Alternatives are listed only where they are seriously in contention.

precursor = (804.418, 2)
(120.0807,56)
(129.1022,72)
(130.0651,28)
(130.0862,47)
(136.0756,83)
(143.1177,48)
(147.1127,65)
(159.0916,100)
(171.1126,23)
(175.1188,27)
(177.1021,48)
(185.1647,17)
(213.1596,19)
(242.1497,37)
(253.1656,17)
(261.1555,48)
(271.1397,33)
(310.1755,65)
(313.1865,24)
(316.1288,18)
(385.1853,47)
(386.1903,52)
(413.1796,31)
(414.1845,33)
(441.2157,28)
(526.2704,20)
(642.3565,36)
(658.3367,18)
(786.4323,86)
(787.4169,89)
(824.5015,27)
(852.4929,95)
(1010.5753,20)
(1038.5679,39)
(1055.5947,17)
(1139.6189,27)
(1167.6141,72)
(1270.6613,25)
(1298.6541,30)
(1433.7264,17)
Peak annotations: y(1) at 147.11, y(2) at 310.18, y(3) at 441.22, b(5) at 642.36, b(7) at 852.49, b(8) at 1038.57, b(9) at 1167.61, b(10) at 1298.65, y(1)-H2O at 129.10, y(1)-NH3 at 130.09, b(2)-NH3 at 253.17, a(7) at 824.50, a(8) at 1010.58, a(9) at 1139.62, a(10) at 1270.66, internal WE at 316.13, immonium Y at 136.08, immonium W at 159.09
Putative peptide: LRD(+57.02)LSPLWEMYK - 35%; (+57.02)-LRDLSPLWEMYK - 5%
Measured neutral mass: 1606.821 Da

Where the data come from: Taxon: Escherichia coli. Protein cleavage by trypsin. Mass spectrometer: Q Exactive. Fragmentation method: HCD.